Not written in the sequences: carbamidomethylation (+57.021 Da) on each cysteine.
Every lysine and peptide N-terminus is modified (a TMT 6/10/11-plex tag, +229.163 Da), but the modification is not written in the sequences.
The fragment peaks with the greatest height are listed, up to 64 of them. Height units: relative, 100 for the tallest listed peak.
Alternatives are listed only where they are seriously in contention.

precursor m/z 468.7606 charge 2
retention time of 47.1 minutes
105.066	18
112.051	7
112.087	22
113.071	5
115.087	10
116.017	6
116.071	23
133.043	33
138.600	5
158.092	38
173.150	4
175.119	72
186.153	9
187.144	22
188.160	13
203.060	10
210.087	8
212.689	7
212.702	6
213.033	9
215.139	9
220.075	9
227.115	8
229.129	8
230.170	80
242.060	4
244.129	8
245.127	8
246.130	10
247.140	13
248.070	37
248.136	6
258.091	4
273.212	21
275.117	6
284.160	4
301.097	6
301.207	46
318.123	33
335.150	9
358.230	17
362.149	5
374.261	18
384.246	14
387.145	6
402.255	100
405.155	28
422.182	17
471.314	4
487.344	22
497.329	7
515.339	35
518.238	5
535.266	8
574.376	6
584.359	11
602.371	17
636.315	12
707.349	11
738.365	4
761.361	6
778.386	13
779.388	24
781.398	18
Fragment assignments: 175.119 (y1 +R); 535.266 (y5); 636.315 (y6 +T); 301.207 (b1 +A); 402.255 (b2 +T); 158.092 (y1-NH3); 518.238 (y5-NH3); 384.246 (b2-H2O); 273.212 (a1); 374.261 (a2); 112.087 (immonium R-NH3); 230.170 (intact tag)
Candidate sequences:
1) ATMGATR (confidence 70%)
Observed mass: 935.507 Da

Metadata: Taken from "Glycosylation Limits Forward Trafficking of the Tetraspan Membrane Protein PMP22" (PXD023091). Derived from Homo sapiens. Protease for the digest: trypsin. The data were collected using HCD fragmentation.